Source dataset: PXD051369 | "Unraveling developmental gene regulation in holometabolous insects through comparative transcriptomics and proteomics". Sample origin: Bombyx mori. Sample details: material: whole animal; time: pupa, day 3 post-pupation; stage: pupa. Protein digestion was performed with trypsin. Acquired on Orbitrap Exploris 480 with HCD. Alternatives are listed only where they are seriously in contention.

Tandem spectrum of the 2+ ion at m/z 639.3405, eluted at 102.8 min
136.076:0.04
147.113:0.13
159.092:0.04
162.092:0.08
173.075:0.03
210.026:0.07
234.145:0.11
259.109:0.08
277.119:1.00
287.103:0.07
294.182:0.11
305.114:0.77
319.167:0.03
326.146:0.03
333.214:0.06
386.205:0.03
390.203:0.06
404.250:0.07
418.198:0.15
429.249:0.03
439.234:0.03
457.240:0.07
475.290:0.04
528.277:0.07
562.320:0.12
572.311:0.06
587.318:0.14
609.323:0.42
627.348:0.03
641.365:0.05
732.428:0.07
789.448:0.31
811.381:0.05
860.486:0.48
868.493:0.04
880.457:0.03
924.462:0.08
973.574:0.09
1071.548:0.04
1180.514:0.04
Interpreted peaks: y1 +K 147.113 | y2 +S 234.145 | y3 +V 333.214 | y4 +A 404.250 | y5 +A 475.290 | y6 +S 562.320 | y8 +GI 732.428 | y9 +G 789.448 | y10 +A 860.486 | y11 +L 973.574 | b2 +(ac)-DF 305.114 | b3 +L 418.198 | b2-18 287.103 | a2 277.119 | a3 390.203
Top hit: (ac)-DFLAGGISAAVSK
Chance of being right: 80%
Also possible: something else 20%
Observed mass: 1276.666 Da